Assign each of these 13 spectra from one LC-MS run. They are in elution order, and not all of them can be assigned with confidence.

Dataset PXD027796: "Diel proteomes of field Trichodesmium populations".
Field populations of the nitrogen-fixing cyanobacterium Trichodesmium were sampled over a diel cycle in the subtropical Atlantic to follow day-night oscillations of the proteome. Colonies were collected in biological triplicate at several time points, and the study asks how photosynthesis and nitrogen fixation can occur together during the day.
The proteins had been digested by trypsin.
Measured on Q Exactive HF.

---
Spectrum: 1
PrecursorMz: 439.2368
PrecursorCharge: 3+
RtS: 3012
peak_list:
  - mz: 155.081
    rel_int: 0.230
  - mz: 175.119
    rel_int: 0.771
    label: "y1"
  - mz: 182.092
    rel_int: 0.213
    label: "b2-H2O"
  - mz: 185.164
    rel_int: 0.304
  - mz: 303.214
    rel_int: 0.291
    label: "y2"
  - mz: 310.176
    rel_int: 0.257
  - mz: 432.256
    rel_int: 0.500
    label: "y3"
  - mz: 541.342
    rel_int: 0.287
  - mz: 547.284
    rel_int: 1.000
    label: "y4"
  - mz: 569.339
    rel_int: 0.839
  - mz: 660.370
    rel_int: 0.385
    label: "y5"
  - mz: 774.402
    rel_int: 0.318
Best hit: QAIQTNLDEKR
Probability correct: 99%
Also possible: none close
Precursor mass error: -0.5 ppm
Cleavages seen: 5 of 10
Observed mass: 1314.689 Da

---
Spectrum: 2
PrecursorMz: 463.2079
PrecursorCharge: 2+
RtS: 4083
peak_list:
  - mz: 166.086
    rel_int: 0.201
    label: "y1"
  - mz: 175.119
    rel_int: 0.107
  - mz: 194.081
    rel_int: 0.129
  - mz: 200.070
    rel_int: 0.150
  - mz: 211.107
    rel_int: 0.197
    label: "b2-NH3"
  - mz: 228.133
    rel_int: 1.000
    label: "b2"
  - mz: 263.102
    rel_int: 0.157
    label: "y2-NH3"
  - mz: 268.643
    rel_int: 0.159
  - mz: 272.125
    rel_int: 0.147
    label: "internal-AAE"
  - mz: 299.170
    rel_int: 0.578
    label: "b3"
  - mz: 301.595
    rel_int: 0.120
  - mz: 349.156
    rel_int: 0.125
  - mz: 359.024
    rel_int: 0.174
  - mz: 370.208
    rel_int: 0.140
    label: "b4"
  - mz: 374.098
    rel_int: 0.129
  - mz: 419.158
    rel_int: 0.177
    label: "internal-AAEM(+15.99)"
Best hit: VQAAEM(+15.99)NF
Probability correct: 95%
Also possible: none close
Precursor mass error: +0.1 ppm
Cleavages seen: 4 of 7
Observed mass: 924.401 Da

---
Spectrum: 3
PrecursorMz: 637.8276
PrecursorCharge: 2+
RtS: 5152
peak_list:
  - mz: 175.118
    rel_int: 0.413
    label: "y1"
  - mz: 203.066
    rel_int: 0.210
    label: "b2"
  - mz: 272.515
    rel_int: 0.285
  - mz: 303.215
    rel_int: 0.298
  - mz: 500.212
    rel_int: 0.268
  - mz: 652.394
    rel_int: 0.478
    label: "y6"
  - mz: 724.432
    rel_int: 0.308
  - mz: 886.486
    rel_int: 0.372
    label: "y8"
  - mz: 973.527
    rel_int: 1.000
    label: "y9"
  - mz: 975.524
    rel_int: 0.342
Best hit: DSVSYAAAVVHR
Probability correct: 90%
Also possible: none close
Precursor mass error: -0.7 ppm
Cleavages seen: 5 of 11
Observed mass: 1273.641 Da

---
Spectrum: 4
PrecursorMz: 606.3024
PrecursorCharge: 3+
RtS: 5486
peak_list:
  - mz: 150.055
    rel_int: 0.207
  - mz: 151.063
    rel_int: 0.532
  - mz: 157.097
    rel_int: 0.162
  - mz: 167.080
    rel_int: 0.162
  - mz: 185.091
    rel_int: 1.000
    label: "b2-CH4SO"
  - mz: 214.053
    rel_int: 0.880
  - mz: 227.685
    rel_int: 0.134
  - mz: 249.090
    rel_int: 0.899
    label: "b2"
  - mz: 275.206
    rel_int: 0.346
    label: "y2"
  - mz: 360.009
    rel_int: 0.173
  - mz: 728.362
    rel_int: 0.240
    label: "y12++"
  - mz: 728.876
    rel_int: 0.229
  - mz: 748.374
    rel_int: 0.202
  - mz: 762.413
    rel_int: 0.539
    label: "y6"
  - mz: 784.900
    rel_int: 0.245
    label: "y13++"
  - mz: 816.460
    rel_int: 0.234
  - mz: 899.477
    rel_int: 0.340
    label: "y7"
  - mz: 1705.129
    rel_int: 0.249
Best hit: TM(+15.99)IGQEELHNMEIKK
Probability correct: 90%
Also possible: none close
Precursor mass error: -0.3 ppm
Cleavages seen: 5 of 14
Observed mass: 1815.885 Da

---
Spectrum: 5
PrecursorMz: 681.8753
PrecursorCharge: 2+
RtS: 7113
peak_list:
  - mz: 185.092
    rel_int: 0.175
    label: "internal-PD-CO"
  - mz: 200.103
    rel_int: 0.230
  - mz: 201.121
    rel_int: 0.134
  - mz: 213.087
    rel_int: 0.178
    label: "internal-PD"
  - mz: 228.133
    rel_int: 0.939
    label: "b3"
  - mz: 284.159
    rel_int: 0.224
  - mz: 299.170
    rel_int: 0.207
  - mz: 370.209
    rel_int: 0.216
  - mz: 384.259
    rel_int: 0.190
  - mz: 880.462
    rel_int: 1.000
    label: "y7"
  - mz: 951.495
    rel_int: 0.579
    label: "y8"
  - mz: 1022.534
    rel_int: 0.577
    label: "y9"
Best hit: GGLLAAPDVYMKK
Probability correct: 90%
Also possible: none close
Precursor mass error: -1.2 ppm
Cleavages seen: 4 of 12
Observed mass: 1361.736 Da

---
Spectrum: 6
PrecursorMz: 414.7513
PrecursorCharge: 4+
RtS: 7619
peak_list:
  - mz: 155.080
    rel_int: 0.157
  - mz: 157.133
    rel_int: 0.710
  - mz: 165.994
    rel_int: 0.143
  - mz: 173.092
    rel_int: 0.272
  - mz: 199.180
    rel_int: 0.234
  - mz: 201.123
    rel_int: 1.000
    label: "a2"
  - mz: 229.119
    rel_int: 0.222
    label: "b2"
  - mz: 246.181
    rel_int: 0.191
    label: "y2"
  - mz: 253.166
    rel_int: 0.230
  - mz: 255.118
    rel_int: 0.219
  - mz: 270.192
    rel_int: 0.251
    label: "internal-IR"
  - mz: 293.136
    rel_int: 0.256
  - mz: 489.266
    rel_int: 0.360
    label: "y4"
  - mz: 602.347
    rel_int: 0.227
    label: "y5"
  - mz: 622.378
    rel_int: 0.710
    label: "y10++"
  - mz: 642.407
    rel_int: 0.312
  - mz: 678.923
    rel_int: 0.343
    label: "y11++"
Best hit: VEAIIRPFKLDQVK
Probability correct: 90%
Also possible: none close
Precursor mass error: -0.6 ppm
Cleavages seen: 6 of 13
Observed mass: 1654.976 Da

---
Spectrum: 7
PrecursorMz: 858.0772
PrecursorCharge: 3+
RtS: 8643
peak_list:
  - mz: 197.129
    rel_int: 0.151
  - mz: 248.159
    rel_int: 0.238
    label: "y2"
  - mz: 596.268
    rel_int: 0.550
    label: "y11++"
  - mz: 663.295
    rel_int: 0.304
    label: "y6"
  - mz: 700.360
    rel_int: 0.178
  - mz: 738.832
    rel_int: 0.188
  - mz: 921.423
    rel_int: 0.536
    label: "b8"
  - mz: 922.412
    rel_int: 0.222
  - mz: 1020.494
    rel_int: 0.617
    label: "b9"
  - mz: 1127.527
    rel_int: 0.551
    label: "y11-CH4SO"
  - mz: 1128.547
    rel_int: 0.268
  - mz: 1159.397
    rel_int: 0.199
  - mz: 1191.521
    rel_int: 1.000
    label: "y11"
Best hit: LRAM(+15.99)FNDGVLTFPAM(+15.99)NVNDADTK
Probability correct: 60%
Also possible: anything else (prob. 40%)
Observed mass: 2571.210 Da

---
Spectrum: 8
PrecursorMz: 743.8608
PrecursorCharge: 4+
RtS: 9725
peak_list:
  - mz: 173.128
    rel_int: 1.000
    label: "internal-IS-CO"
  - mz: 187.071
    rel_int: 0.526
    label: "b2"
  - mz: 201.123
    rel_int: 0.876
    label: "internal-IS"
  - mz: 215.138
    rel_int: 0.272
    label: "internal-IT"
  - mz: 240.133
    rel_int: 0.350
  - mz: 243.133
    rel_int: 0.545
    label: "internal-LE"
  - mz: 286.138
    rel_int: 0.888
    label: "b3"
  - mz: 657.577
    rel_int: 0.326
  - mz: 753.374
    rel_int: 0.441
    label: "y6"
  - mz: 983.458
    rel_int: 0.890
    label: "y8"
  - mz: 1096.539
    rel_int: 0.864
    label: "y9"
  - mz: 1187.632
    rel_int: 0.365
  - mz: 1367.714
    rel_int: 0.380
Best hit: EGVISLEEGKSM(+15.99)QTELEITEGMRFDK
Probability correct: 60%
Also possible: anything else (prob. 40%)
Observed mass: 2971.414 Da

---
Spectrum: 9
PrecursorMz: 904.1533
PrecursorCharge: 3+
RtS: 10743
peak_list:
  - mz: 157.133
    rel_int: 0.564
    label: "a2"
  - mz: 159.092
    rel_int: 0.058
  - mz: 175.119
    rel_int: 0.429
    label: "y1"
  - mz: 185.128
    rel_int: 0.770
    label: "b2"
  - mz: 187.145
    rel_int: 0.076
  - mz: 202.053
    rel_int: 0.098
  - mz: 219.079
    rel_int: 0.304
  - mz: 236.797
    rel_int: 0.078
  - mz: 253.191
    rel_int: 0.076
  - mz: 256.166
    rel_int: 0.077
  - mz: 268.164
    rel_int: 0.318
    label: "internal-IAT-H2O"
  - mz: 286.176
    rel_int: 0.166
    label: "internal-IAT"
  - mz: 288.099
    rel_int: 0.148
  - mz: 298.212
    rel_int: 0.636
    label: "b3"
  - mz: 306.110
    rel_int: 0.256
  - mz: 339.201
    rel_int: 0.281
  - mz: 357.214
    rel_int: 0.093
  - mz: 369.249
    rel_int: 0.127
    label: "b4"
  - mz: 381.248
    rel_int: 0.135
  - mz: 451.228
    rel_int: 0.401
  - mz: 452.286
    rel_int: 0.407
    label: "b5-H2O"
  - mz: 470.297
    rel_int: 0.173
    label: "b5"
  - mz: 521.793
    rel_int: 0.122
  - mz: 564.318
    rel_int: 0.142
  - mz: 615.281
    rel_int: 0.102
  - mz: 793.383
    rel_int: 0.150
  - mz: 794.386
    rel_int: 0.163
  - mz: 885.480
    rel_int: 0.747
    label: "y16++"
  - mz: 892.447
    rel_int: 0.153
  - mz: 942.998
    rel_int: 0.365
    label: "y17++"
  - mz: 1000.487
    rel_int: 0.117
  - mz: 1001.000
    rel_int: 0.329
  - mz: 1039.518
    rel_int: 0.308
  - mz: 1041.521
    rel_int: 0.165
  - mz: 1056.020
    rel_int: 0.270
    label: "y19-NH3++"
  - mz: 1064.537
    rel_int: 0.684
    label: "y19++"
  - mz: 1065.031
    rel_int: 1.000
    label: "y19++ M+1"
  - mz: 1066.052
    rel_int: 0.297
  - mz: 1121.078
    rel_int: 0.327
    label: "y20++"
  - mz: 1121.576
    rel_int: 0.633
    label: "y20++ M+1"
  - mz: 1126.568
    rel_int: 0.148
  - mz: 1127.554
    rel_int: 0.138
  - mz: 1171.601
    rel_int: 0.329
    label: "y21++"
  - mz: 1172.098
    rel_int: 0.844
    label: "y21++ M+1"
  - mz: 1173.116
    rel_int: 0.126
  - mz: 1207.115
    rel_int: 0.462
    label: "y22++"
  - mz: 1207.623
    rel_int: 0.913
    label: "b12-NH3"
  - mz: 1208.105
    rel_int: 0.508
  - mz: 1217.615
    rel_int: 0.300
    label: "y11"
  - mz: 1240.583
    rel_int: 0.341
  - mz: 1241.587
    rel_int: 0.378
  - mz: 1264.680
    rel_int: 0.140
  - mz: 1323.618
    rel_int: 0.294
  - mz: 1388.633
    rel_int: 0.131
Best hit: AIIATIQDDSPVLRPEMATSLALER
Probability correct: 90%
Also possible: none close
Precursor mass error: +0.4 ppm
Cleavages seen: 9 of 24
Observed mass: 2709.438 Da

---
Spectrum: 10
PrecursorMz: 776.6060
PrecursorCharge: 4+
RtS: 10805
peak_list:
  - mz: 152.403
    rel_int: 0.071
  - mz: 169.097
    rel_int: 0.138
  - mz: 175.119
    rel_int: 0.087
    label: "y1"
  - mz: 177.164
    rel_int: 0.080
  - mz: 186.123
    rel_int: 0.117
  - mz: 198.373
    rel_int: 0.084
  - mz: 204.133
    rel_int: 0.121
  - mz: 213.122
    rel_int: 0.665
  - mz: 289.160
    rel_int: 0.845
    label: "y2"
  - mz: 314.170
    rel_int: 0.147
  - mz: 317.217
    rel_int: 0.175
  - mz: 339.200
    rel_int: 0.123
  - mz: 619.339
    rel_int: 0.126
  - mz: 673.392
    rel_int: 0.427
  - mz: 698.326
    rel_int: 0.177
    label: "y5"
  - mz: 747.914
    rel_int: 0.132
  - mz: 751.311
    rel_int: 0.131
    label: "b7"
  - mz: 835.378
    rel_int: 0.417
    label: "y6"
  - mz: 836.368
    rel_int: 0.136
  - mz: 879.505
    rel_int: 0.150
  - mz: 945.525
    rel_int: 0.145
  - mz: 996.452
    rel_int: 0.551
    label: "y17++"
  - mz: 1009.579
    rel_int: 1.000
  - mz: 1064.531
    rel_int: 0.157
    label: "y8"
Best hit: AM(+15.99)FNDGVLTFPAMNVNDADTKHFFDNR
Probability correct: 90%
Also possible: none close
Precursor mass error: -0.5 ppm
Cleavages seen: 7 of 26
Observed mass: 3102.395 Da

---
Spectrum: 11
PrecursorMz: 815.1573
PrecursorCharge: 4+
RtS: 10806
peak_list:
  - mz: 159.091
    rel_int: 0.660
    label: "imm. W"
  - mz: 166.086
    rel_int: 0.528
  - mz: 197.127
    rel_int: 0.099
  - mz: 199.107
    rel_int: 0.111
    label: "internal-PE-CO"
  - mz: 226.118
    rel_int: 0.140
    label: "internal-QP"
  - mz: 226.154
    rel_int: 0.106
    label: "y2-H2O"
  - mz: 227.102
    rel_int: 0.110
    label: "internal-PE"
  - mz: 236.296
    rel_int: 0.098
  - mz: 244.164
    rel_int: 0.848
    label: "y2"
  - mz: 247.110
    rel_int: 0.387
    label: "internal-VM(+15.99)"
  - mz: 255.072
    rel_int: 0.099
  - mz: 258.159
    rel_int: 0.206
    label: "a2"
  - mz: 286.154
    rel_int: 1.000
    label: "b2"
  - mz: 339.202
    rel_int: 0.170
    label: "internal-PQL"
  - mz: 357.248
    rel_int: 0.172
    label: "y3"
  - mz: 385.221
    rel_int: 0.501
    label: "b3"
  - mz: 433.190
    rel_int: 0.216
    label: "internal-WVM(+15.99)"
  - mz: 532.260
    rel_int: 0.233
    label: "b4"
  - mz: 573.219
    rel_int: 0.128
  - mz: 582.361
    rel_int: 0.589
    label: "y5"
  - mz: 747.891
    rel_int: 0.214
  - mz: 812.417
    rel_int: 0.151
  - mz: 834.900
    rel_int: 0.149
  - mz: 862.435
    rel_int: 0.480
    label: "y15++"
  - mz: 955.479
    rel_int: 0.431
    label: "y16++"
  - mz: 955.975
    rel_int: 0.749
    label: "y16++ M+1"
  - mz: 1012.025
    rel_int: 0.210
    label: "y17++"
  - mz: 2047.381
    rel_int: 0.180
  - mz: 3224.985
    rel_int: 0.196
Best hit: VWVM(+15.99)PEGYGSLLWTEANHGKEFQPQLPK
Probability correct: 90%
Also possible: none close
Precursor mass error: -0.4 ppm
Cleavages seen: 9 of 27
Observed mass: 3256.600 Da

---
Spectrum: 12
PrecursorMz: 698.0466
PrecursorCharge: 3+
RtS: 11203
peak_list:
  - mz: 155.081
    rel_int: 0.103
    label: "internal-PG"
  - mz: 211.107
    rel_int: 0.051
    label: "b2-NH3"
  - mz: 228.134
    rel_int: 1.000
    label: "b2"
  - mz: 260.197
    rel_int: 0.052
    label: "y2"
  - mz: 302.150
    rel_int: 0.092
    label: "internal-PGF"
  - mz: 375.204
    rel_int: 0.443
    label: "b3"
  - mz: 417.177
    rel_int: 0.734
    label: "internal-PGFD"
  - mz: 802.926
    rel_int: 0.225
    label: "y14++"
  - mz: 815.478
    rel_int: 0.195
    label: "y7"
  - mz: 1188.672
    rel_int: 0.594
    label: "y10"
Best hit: INFIPGFDPYIGNIRDLK
Probability correct: 90%
Also possible: none close
Precursor mass error: +1.3 ppm
Cleavages seen: 6 of 17
Observed mass: 2091.118 Da

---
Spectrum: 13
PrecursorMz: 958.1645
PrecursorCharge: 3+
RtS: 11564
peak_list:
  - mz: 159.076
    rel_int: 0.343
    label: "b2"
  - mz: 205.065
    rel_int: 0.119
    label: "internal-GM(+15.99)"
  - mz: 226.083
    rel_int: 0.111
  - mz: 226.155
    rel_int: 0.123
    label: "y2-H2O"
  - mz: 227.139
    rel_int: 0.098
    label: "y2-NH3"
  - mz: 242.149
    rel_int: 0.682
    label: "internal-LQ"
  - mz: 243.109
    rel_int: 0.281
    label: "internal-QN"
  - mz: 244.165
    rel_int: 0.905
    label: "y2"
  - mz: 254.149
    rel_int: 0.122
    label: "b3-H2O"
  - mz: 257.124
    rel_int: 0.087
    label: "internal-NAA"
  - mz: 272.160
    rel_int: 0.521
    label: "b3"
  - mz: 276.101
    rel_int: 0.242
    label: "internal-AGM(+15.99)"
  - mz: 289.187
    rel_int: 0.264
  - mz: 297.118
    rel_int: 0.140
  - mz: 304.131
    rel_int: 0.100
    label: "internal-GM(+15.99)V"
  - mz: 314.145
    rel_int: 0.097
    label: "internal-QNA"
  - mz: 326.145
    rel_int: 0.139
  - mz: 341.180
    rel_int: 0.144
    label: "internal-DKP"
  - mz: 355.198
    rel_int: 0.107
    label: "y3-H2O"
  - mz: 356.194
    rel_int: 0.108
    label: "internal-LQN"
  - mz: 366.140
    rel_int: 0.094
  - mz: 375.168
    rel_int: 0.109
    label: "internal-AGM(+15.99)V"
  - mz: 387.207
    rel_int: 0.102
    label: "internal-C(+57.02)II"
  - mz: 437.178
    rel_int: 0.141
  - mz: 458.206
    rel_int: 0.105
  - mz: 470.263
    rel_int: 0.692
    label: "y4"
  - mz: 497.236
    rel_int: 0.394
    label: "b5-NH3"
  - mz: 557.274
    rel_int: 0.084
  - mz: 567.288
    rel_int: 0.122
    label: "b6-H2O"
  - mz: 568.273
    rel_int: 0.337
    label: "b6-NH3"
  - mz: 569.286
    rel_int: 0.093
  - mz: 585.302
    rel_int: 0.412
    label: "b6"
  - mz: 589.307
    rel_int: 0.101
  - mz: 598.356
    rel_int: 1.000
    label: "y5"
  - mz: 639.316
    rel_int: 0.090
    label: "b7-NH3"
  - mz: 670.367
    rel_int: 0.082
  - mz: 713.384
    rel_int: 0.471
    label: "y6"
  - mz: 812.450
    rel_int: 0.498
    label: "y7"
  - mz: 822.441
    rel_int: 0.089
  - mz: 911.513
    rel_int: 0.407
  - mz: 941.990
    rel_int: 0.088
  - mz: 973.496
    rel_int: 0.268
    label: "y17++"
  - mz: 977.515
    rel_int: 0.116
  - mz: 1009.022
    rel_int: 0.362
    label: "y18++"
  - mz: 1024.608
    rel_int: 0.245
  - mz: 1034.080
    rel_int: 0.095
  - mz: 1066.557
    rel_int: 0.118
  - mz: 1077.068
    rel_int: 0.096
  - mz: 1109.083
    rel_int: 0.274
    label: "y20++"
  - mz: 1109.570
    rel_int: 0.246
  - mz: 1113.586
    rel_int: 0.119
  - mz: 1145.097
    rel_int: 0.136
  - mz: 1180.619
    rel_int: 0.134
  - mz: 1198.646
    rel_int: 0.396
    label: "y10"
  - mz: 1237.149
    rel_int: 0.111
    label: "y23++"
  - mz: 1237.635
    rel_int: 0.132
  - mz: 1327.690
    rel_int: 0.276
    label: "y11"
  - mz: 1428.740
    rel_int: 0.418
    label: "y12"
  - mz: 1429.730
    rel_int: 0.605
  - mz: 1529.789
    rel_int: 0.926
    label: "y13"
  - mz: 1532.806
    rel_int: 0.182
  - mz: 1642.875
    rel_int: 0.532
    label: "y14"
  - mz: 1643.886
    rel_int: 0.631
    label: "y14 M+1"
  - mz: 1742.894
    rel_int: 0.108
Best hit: SALQNAASIAGM(+15.99)VLTTEC(+57.02)IIVDKPEPK
Probability correct: 99%
Also possible: none close
Precursor mass error: -0.2 ppm
Cleavages seen: 17 of 26
Observed mass: 2871.472 Da